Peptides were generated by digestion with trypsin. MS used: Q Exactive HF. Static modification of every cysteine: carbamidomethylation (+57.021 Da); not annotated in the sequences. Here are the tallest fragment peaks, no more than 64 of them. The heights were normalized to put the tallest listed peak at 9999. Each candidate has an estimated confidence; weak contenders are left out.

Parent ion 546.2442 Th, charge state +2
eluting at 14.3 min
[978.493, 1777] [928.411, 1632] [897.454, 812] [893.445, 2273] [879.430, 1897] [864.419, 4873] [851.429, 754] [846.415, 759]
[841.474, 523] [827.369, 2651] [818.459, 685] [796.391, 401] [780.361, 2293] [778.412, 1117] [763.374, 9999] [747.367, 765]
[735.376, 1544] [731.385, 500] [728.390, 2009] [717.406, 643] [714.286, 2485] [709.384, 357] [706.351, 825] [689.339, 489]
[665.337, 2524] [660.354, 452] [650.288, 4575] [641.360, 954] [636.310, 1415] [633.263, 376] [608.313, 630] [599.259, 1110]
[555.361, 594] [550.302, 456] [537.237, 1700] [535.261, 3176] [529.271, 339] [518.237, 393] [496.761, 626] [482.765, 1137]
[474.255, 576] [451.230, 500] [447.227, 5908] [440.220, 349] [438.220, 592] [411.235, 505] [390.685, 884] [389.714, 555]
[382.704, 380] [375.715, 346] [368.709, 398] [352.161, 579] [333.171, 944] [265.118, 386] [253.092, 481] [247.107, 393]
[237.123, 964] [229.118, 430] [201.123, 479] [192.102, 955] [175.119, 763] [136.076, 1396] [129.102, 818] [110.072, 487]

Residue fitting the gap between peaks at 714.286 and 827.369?
The gap amounts to 113.083; the matching residue is leucine or isoleucine (L/I) at residue mass 113.084.

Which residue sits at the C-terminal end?
The residue is arginine (R).

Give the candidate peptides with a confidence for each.
YTLDNYM[+15.9949]R
How sure: secure, 99%

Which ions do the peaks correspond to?
Y immonium = 136.08, y1 = 175.12, a2 = 237.12, b2-H2O = 247.11, b2 = 265.12, y4-CH4SO = 535.26, p-H2O++ = 537.24, y4 = 599.26, y5-CH4SO = 650.29, y5 = 714.29, y6-CH4SO = 763.37, y6 = 827.37, y7-CH4SO = 864.42, y7 = 928.41

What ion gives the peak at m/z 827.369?
m/z 827.369 is y6: the last 6 residues (LDNYMR), charge 1+.